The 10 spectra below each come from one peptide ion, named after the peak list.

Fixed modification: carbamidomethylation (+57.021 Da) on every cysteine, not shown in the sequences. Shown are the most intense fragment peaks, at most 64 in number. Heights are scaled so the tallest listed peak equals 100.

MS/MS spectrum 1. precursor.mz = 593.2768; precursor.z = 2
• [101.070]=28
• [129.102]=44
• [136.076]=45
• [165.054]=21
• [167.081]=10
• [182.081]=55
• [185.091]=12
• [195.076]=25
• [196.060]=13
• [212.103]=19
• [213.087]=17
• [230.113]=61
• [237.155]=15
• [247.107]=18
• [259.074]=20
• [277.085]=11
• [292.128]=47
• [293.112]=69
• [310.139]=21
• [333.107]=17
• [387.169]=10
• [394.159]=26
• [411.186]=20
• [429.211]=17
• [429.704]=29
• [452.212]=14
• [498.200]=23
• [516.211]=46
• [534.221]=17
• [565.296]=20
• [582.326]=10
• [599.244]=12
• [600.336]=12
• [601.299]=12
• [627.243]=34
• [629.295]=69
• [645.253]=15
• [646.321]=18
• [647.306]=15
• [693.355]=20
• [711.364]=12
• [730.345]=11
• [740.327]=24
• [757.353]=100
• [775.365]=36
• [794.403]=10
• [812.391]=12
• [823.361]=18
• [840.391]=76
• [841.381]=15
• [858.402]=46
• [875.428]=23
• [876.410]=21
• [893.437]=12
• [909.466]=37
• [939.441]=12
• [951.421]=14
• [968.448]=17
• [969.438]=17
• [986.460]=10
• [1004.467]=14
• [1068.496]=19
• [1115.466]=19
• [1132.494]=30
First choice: EM[+15.9949]KELQTQY [firm]
Peak identities:
• [101.070]=28 immonium Q
• [129.102]=44 unknown
• [136.076]=45 immonium Y
• [165.054]=21 unknown
• [167.081]=10 unknown
• [182.081]=55 y1+
• [185.091]=12 unknown
• [195.076]=25 unknown
• [196.060]=13 unknown
• [212.103]=19 internal QT-H2O
• [213.087]=17 b2-CH4SO+
• [230.113]=61 internal QT
• [237.155]=15 unknown
• [247.107]=18 unknown
• [259.074]=20 b2-H2O+
• [277.085]=11 b2+
• [292.128]=47 y2-H2O+
• [293.112]=69 y2-NH3+
• [310.139]=21 y2+
• [333.107]=17 unknown
• [387.169]=10 b3-H2O+
• [394.159]=26 y3-NH3+
• [411.186]=20 y3+
• [429.211]=17 unknown
• [429.704]=29 b7-H2O++
• [452.212]=14 unknown
• [498.200]=23 unknown
• [516.211]=46 b4-H2O+
• [534.221]=17 b4+
• [565.296]=20 unknown
• [582.326]=10 unknown
• [599.244]=12 unknown
• [600.336]=12 unknown
• [601.299]=12 unknown
• [627.243]=34 unknown
• [629.295]=69 b5-H2O+
• [645.253]=15 unknown
• [646.321]=18 unknown
• [647.306]=15 b5+
• [693.355]=20 unknown
• [711.364]=12 b6-CH4SO+
• [730.345]=11 unknown
• [740.327]=24 unknown
• [757.353]=100 b6-H2O+
• [775.365]=36 b6+
• [794.403]=10 unknown
• [812.391]=12 unknown
• [823.361]=18 unknown
• [840.391]=76 unknown
• [841.381]=15 unknown
• [858.402]=46 b7-H2O+
• [875.428]=23 unknown
• [876.410]=21 b7+
• [893.437]=12 unknown
• [909.466]=37 y7+
• [939.441]=12 unknown
• [951.421]=14 unknown
• [968.448]=17 unknown
• [969.438]=17 unknown
• [986.460]=10 b8-H2O+
• [1004.467]=14 b8+
• [1068.496]=19 unknown
• [1115.466]=19 unknown
• [1132.494]=30 unknown

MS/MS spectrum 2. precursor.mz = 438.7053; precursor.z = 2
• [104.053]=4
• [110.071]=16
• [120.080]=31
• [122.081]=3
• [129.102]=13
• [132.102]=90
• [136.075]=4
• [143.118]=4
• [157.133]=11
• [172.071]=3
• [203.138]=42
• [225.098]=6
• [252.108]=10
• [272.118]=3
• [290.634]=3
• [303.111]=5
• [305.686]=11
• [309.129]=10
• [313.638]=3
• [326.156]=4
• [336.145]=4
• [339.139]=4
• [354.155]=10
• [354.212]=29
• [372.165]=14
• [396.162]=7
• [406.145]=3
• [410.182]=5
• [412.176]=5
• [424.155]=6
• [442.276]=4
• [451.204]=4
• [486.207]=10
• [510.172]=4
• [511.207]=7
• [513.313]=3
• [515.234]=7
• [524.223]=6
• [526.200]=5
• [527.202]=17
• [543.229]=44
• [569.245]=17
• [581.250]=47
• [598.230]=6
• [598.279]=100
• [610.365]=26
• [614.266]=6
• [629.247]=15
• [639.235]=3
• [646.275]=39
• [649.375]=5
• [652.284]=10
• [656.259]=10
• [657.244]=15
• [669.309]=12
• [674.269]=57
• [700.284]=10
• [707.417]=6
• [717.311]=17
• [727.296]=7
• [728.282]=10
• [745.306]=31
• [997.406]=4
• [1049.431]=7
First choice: FSHNGMAL [good]
Peak identities:
• [104.053]=4 immonium M
• [110.071]=16 immonium H
• [120.080]=31 immonium F
• [122.081]=3 unknown
• [129.102]=13 unknown
• [132.102]=90 y1+
• [136.075]=4 unknown
• [143.118]=4 unknown
• [157.133]=11 unknown
• [172.071]=3 internal NG
• [203.138]=42 y2+
• [225.098]=6 internal SH
• [252.108]=10 internal HN
• [272.118]=3 b5++
• [290.634]=3 unknown
• [303.111]=5 internal NGM
• [305.686]=11 unknown
• [309.129]=10 internal HNG
• [313.638]=3 unknown
• [326.156]=4 unknown
• [336.145]=4 unknown
• [339.139]=4 internal SHN
• [354.155]=10 b3-H2O+
• [354.212]=29 unknown
• [372.165]=14 b3+
• [396.162]=7 internal SHNG
• [406.145]=3 unknown
• [410.182]=5 unknown
• [412.176]=5 unknown
• [424.155]=6 unknown
• [442.276]=4 unknown
• [451.204]=4 unknown
• [486.207]=10 b4+
• [510.172]=4 unknown
• [511.207]=7 unknown
• [513.313]=3 unknown
• [515.234]=7 a5+
• [524.223]=6 unknown
• [526.200]=5 b5-NH3+
• [527.202]=17 unknown
• [543.229]=44 b5+
• [569.245]=17 unknown
• [581.250]=47 unknown
• [598.230]=6 unknown
• [598.279]=100 unknown
• [610.365]=26 unknown
• [614.266]=6 unknown
• [629.247]=15 unknown
• [639.235]=3 unknown
• [646.275]=39 a6+
• [649.375]=5 unknown
• [652.284]=10 unknown
• [656.259]=10 b6-H2O+
• [657.244]=15 b6-NH3+
• [669.309]=12 unknown
• [674.269]=57 b6+
• [700.284]=10 unknown
• [707.417]=6 unknown
• [717.311]=17 a7+
• [727.296]=7 b7-H2O+
• [728.282]=10 b7-NH3+
• [745.306]=31 b7+
• [997.406]=4 unknown
• [1049.431]=7 unknown

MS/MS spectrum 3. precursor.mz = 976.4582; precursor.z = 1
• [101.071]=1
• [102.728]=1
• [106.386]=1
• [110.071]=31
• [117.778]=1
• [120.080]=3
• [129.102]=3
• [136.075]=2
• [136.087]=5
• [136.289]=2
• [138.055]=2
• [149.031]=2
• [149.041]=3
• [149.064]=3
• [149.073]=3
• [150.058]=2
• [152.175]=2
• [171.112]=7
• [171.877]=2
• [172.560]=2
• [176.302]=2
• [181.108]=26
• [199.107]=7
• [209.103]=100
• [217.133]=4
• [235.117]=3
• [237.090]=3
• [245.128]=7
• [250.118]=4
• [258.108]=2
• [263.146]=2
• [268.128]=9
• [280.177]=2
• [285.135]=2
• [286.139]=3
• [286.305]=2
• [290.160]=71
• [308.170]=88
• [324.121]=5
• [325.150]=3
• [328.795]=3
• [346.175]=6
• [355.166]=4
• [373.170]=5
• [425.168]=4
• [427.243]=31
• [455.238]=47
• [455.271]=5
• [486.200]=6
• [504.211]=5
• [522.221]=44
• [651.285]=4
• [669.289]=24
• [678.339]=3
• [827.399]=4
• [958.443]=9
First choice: HAVFPTSSM [firm]
Peak identities:
• [101.071]=1 unknown
• [102.728]=1 unknown
• [106.386]=1 unknown
• [110.071]=31 immonium H
• [117.778]=1 unknown
• [120.080]=3 immonium F
• [129.102]=3 unknown
• [136.075]=2 unknown
• [136.087]=5 unknown
• [136.289]=2 unknown
• [138.055]=2 unknown
• [149.031]=2 unknown
• [149.041]=3 unknown
• [149.064]=3 unknown
• [149.073]=3 unknown
• [150.058]=2 y1+
• [152.175]=2 unknown
• [171.112]=7 internal AV
• [171.877]=2 unknown
• [172.560]=2 unknown
• [176.302]=2 unknown
• [181.108]=26 a2+
• [199.107]=7 internal PT
• [209.103]=100 b2+
• [217.133]=4 internal FP-CO
• [235.117]=3 unknown
• [237.090]=3 y2+
• [245.128]=7 internal FP
• [250.118]=4 unknown
• [258.108]=2 unknown
• [263.146]=2 unknown
• [268.128]=9 internal PTS-H2O
• [280.177]=2 a3+
• [285.135]=2 unknown
• [286.139]=3 internal PTS
• [286.305]=2 unknown
• [290.160]=71 unknown
• [308.170]=88 b3+
• [324.121]=5 y3+
• [325.150]=3 unknown
• [328.795]=3 unknown
• [346.175]=6 internal FPT
• [355.166]=4 unknown
• [373.170]=5 internal PTSS
• [425.168]=4 y4+
• [427.243]=31 a4+
• [455.238]=47 b4+
• [455.271]=5 unknown
• [486.200]=6 unknown
• [504.211]=5 y5-H2O+
• [522.221]=44 y5+
• [651.285]=4 unknown
• [669.289]=24 y6+
• [678.339]=3 unknown
• [827.399]=4 b8+
• [958.443]=9 precursor-H2O+

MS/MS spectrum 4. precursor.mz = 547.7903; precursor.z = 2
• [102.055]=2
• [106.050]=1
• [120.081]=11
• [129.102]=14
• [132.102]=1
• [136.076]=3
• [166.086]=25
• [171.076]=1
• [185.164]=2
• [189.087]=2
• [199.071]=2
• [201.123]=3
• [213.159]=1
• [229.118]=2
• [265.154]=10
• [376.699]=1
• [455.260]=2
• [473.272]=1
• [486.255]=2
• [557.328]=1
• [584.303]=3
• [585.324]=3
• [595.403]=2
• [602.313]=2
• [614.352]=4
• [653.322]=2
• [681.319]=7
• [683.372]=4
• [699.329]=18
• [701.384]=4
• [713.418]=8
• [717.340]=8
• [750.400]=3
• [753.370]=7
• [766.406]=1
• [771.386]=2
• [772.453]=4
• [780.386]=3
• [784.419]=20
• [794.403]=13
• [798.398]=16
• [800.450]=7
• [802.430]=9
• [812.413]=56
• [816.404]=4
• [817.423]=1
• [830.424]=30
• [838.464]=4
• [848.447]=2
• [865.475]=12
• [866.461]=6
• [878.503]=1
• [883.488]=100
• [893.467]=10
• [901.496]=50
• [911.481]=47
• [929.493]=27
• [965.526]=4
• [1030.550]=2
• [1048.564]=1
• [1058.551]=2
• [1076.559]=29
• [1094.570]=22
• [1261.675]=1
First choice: ESKKEDLVF [firm]
Peak identities:
• [102.055]=2 a1+
• [106.050]=1 unknown
• [120.081]=11 immonium F
• [129.102]=14 unknown
• [132.102]=1 unknown
• [136.076]=3 unknown
• [166.086]=25 y1+
• [171.076]=1 unknown
• [185.164]=2 unknown
• [189.087]=2 a2+
• [199.071]=2 b2-H2O+
• [201.123]=3 unknown
• [213.159]=1 unknown
• [229.118]=2 unknown
• [265.154]=10 y2+
• [376.699]=1 unknown
• [455.260]=2 b4-H2O+
• [473.272]=1 b4+
• [486.255]=2 internal KEDL
• [557.328]=1 unknown
• [584.303]=3 b5-H2O+
• [585.324]=3 unknown
• [595.403]=2 unknown
• [602.313]=2 b5+
• [614.352]=4 unknown
• [653.322]=2 unknown
• [681.319]=7 unknown
• [683.372]=4 unknown
• [699.329]=18 b6-H2O+
• [701.384]=4 unknown
• [713.418]=8 unknown
• [717.340]=8 b6+
• [750.400]=3 y6+
• [753.370]=7 unknown
• [766.406]=1 unknown
• [771.386]=2 unknown
• [772.453]=4 unknown
• [780.386]=3 unknown
• [784.419]=20 unknown
• [794.403]=13 unknown
• [798.398]=16 unknown
• [800.450]=7 unknown
• [802.430]=9 a7+
• [812.413]=56 b7-H2O+
• [816.404]=4 unknown
• [817.423]=1 unknown
• [830.424]=30 b7+
• [838.464]=4 unknown
• [848.447]=2 unknown
• [865.475]=12 unknown
• [866.461]=6 unknown
• [878.503]=1 y7+
• [883.488]=100 unknown
• [893.467]=10 unknown
• [901.496]=50 a8+
• [911.481]=47 b8-H2O+
• [929.493]=27 b8+
• [965.526]=4 y8+
• [1030.550]=2 unknown
• [1048.564]=1 unknown
• [1058.551]=2 unknown
• [1076.559]=29 unknown
• [1094.570]=22 precursor+
• [1261.675]=1 unknown

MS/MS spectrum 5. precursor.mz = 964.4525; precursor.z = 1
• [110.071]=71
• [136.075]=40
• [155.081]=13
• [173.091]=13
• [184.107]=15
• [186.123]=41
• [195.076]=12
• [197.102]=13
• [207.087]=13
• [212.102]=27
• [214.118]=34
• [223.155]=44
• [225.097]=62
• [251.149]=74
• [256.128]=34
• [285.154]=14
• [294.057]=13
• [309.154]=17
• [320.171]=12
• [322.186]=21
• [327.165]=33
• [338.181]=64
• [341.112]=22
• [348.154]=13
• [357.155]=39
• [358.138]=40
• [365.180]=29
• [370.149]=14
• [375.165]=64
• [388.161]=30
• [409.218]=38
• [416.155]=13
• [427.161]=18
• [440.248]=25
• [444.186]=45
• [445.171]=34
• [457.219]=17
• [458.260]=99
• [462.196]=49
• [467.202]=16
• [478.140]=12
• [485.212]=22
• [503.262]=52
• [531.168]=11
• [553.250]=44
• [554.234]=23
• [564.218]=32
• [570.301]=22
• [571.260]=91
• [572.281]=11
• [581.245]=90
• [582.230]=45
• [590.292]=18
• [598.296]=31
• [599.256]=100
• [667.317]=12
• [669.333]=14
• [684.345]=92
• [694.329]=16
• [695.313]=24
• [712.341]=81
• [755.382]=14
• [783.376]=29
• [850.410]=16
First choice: NPYSHLAY [firm]
Peak identities:
• [110.071]=71 immonium H
• [136.075]=40 immonium Y
• [155.081]=13 unknown
• [173.091]=13 unknown
• [184.107]=15 a2+
• [186.123]=41 unknown
• [195.076]=12 unknown
• [197.102]=13 unknown
• [207.087]=13 unknown
• [212.102]=27 b2+
• [214.118]=34 unknown
• [223.155]=44 unknown
• [225.097]=62 unknown
• [251.149]=74 unknown
• [256.128]=34 unknown
• [285.154]=14 unknown
• [294.057]=13 unknown
• [309.154]=17 unknown
• [320.171]=12 internal SHL-H2O
• [322.186]=21 internal HLA
• [327.165]=33 unknown
• [338.181]=64 internal SHL
• [341.112]=22 unknown
• [348.154]=13 internal PYS
• [357.155]=39 unknown
• [358.138]=40 unknown
• [365.180]=29 unknown
• [370.149]=14 internal YSH-H2O
• [375.165]=64 b3+
• [388.161]=30 internal YSH
• [409.218]=38 internal SHLA
• [416.155]=13 unknown
• [427.161]=18 unknown
• [440.248]=25 unknown
• [444.186]=45 b4-H2O+
• [445.171]=34 b4-NH3+
• [457.219]=17 unknown
• [458.260]=99 unknown
• [462.196]=49 b4+
• [467.202]=16 unknown
• [478.140]=12 unknown
• [485.212]=22 internal PYSH
• [503.262]=52 y4+
• [531.168]=11 unknown
• [553.250]=44 unknown
• [554.234]=23 unknown
• [564.218]=32 unknown
• [570.301]=22 unknown
• [571.260]=91 a5+
• [572.281]=11 y5-H2O+
• [581.245]=90 b5-H2O+
• [582.230]=45 b5-NH3+
• [590.292]=18 y5+
• [598.296]=31 internal PYSHL
• [599.256]=100 b5+
• [667.317]=12 unknown
• [669.333]=14 internal PYSHLA
• [684.345]=92 a6+
• [694.329]=16 b6-H2O+
• [695.313]=24 b6-NH3+
• [712.341]=81 b6+
• [755.382]=14 a7+
• [783.376]=29 b7+
• [850.410]=16 y7+

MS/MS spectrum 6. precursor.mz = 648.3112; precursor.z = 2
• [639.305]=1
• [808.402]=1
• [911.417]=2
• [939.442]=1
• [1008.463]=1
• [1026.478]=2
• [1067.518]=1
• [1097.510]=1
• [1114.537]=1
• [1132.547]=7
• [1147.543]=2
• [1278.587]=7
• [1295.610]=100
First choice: MPRHRFMSAY [good]
Peak identities:
• [639.305]=1 precursor-H2O++
• [808.402]=1 b6-NH3+
• [911.417]=2 y7+
• [939.442]=1 b7-NH3+
• [1008.463]=1 unknown
• [1026.478]=2 b8-NH3+
• [1067.518]=1 y8+
• [1097.510]=1 b9-NH3+
• [1114.537]=1 b9+
• [1132.547]=7 unknown
• [1147.543]=2 y9-NH3+
• [1278.587]=7 unknown
• [1295.610]=100 precursor+

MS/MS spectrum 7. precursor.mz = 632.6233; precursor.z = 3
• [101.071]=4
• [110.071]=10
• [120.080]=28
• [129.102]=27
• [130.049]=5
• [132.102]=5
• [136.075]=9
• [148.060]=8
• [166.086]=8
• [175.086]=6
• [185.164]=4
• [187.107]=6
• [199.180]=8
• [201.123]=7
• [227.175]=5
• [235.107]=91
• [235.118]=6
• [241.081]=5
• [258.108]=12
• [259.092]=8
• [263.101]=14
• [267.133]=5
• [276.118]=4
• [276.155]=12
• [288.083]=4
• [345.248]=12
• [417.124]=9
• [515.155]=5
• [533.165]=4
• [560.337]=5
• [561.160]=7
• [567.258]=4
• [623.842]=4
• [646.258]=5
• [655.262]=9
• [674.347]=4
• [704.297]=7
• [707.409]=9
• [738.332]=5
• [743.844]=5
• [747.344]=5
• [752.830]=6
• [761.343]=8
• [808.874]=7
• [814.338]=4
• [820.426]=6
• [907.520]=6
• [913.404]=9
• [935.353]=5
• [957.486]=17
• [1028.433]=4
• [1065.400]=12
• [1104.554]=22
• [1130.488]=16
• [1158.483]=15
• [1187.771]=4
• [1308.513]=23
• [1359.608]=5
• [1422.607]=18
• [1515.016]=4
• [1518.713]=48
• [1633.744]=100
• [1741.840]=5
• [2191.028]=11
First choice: DFDGDEIFHVDMAKKE [good]
Peak identities:
• [101.071]=4 unknown
• [110.071]=10 immonium H
• [120.080]=28 immonium F
• [129.102]=27 unknown
• [130.049]=5 y1-H2O+
• [132.102]=5 unknown
• [136.075]=9 unknown
• [148.060]=8 y1+
• [166.086]=8 unknown
• [175.086]=6 unknown
• [185.164]=4 unknown
• [187.107]=6 unknown
• [199.180]=8 unknown
• [201.123]=7 unknown
• [227.175]=5 unknown
• [235.107]=91 a2+
• [235.118]=6 unknown
• [241.081]=5 unknown
• [258.108]=12 unknown
• [259.092]=8 unknown
• [263.101]=14 b2+
• [267.133]=5 unknown
• [276.118]=4 unknown
• [276.155]=12 y2+
• [288.083]=4 internal DGD
• [345.248]=12 unknown
• [417.124]=9 internal DGDE
• [515.155]=5 unknown
• [533.165]=4 unknown
• [560.337]=5 unknown
• [561.160]=7 unknown
• [567.258]=4 unknown
• [623.842]=4 unknown
• [646.258]=5 unknown
• [655.262]=9 unknown
• [674.347]=4 unknown
• [704.297]=7 unknown
• [707.409]=9 unknown
• [738.332]=5 unknown
• [743.844]=5 unknown
• [747.344]=5 unknown
• [752.830]=6 unknown
• [761.343]=8 unknown
• [808.874]=7 y14-NH3++
• [814.338]=4 unknown
• [820.426]=6 y7+
• [907.520]=6 unknown
• [913.404]=9 unknown
• [935.353]=5 unknown
• [957.486]=17 y8+
• [1028.433]=4 unknown
• [1065.400]=12 unknown
• [1104.554]=22 y9+
• [1130.488]=16 unknown
• [1158.483]=15 unknown
• [1187.771]=4 unknown
• [1308.513]=23 unknown
• [1359.608]=5 unknown
• [1422.607]=18 unknown
• [1515.016]=4 unknown
• [1518.713]=48 y13+
• [1633.744]=100 y14+
• [1741.840]=5 unknown
• [2191.028]=11 unknown

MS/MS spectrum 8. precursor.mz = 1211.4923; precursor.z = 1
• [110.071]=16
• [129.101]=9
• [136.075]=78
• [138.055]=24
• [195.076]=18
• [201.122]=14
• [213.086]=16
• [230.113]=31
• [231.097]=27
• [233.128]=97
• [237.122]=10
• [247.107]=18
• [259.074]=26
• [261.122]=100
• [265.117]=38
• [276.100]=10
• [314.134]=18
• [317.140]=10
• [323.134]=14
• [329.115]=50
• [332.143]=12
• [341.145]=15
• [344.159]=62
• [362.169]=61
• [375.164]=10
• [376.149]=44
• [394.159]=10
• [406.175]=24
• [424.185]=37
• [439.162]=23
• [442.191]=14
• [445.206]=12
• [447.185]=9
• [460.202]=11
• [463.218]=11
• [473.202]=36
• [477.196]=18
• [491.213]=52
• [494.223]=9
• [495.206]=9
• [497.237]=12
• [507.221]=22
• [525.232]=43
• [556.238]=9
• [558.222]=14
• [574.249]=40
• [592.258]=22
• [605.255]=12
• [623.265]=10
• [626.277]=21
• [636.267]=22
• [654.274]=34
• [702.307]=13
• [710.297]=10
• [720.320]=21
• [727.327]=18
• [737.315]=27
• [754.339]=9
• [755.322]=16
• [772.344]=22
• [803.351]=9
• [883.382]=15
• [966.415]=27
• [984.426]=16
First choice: YPYTETQM[+15.9949]Y [firm]
Peak identities:
• [110.071]=16 unknown
• [129.101]=9 unknown
• [136.075]=78 immonium Y
• [138.055]=24 unknown
• [195.076]=18 unknown
• [201.122]=14 unknown
• [213.086]=16 unknown
• [230.113]=31 unknown
• [231.097]=27 unknown
• [233.128]=97 a2+
• [237.122]=10 unknown
• [247.107]=18 unknown
• [259.074]=26 unknown
• [261.122]=100 b2+
• [265.117]=38 y2-CH4SO+
• [276.100]=10 unknown
• [314.134]=18 internal TET-H2O
• [317.140]=10 unknown
• [323.134]=14 unknown
• [329.115]=50 y2+
• [332.143]=12 internal TET
• [341.145]=15 unknown
• [344.159]=62 internal PYT-H2O
• [362.169]=61 internal PYT
• [375.164]=10 unknown
• [376.149]=44 internal YTE-H2O
• [394.159]=10 internal YTE
• [406.175]=24 unknown
• [424.185]=37 b3+
• [439.162]=23 y3-H2O+
• [442.191]=14 unknown
• [445.206]=12 unknown
• [447.185]=9 unknown
• [460.202]=11 internal TETQ
• [463.218]=11 unknown
• [473.202]=36 unknown
• [477.196]=18 unknown
• [491.213]=52 internal PYTE
• [494.223]=9 y4-CH4SO+
• [495.206]=9 internal YTET
• [497.237]=12 a4+
• [507.221]=22 b4-H2O+
• [525.232]=43 b4+
• [556.238]=9 unknown
• [558.222]=14 y4+
• [574.249]=40 unknown
• [592.258]=22 internal PYTET
• [605.255]=12 unknown
• [623.265]=10 y5-CH4SO+
• [626.277]=21 a5+
• [636.267]=22 b5-H2O+
• [654.274]=34 b5+
• [702.307]=13 unknown
• [710.297]=10 unknown
• [720.320]=21 internal PYTETQ
• [727.327]=18 a6+
• [737.315]=27 b6-H2O+
• [754.339]=9 unknown
• [755.322]=16 b6+
• [772.344]=22 unknown
• [803.351]=9 unknown
• [883.382]=15 b7+
• [966.415]=27 b8-CH4SO+
• [984.426]=16 y8-CH4SO+

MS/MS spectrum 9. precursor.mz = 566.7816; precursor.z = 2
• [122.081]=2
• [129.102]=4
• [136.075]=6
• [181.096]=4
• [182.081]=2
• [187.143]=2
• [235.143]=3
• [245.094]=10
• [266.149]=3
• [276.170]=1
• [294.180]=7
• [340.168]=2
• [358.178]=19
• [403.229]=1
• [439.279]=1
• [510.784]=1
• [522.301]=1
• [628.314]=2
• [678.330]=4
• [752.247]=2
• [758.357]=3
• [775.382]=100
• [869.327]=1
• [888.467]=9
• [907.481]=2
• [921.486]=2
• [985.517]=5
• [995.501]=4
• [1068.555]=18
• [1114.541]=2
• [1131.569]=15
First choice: M[+15.9949]PIPGGNQRF [good]
Peak identities:
• [122.081]=2 unknown
• [129.102]=4 unknown
• [136.075]=6 unknown
• [181.096]=4 b2-CH4SO+
• [182.081]=2 unknown
• [187.143]=2 unknown
• [235.143]=3 unknown
• [245.094]=10 b2+
• [266.149]=3 unknown
• [276.170]=1 unknown
• [294.180]=7 b3-CH4SO+
• [340.168]=2 b3-H2O+
• [358.178]=19 b3+
• [403.229]=1 unknown
• [439.279]=1 unknown
• [510.784]=1 unknown
• [522.301]=1 unknown
• [628.314]=2 unknown
• [678.330]=4 y6+
• [752.247]=2 unknown
• [758.357]=3 y7-NH3+
• [775.382]=100 y7+
• [869.327]=1 unknown
• [888.467]=9 y8+
• [907.481]=2 unknown
• [921.486]=2 unknown
• [985.517]=5 y9+
• [995.501]=4 unknown
• [1068.555]=18 unknown
• [1114.541]=2 unknown
• [1131.569]=15 unknown

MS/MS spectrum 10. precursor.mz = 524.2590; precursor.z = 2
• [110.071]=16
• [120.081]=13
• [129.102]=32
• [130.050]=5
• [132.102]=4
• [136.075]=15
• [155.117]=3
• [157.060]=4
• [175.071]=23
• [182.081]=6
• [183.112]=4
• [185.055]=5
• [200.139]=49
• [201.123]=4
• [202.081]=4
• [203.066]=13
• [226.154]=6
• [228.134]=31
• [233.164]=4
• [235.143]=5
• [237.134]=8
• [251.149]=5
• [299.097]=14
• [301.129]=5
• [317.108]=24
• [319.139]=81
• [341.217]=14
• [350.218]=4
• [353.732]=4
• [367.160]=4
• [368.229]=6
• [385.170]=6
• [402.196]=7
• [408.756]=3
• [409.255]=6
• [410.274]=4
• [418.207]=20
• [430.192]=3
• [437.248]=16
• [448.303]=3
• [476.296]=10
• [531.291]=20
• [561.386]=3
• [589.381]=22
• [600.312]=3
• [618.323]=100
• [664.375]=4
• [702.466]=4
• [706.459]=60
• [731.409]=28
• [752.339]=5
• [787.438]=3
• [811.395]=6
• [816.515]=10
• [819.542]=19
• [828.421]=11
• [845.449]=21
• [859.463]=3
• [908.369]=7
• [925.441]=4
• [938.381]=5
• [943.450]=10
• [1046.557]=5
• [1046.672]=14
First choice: DSNISLVHY [firm]
Peak identities:
• [110.071]=16 immonium H
• [120.081]=13 unknown
• [129.102]=32 unknown
• [130.050]=5 unknown
• [132.102]=4 unknown
• [136.075]=15 immonium Y
• [155.117]=3 unknown
• [157.060]=4 unknown
• [175.071]=23 a2+
• [182.081]=6 y1+
• [183.112]=4 internal IS-H2O
• [185.055]=5 b2-H2O+
• [200.139]=49 internal NI-CO
• [201.123]=4 internal IS
• [202.081]=4 internal SN
• [203.066]=13 b2+
• [226.154]=6 unknown
• [228.134]=31 internal NI
• [233.164]=4 unknown
• [235.143]=5 unknown
• [237.134]=8 internal VH
• [251.149]=5 unknown
• [299.097]=14 b3-H2O+
• [301.129]=5 y2-H2O+
• [317.108]=24 b3+
• [319.139]=81 y2+
• [341.217]=14 unknown
• [350.218]=4 internal LVH
• [353.732]=4 unknown
• [367.160]=4 unknown
• [368.229]=6 unknown
• [385.170]=6 unknown
• [402.196]=7 a4+
• [408.756]=3 unknown
• [409.255]=6 unknown
• [410.274]=4 unknown
• [418.207]=20 y3+
• [430.192]=3 b4+
• [437.248]=16 internal SLVH
• [448.303]=3 unknown
• [476.296]=10 unknown
• [531.291]=20 y4+
• [561.386]=3 unknown
• [589.381]=22 unknown
• [600.312]=3 y5-H2O+
• [618.323]=100 y5+
• [664.375]=4 unknown
• [702.466]=4 unknown
• [706.459]=60 unknown
• [731.409]=28 y6+
• [752.339]=5 unknown
• [787.438]=3 unknown
• [811.395]=6 unknown
• [816.515]=10 unknown
• [819.542]=19 unknown
• [828.421]=11 y7-NH3+
• [845.449]=21 y7+
• [859.463]=3 unknown
• [908.369]=7 unknown
• [925.441]=4 unknown
• [938.381]=5 unknown
• [943.450]=10 unknown
• [1046.557]=5 unknown
• [1046.672]=14 unknown

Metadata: PMA-differentiated THP-1 cells infected with BCG-GFP; lysis, immunoprecipitation with W6/32 (HLA class I), acid elution, RP-HPLC cleanup into two pooled fractions (odd/even); nanoLC-MS/MS on Orbitrap Fusion Lumos, HCD, searched with no enzyme specificity. Was there a digestion step? No, the peptides were measured without protease treatment. Instrument = Orbitrap Fusion Lumos.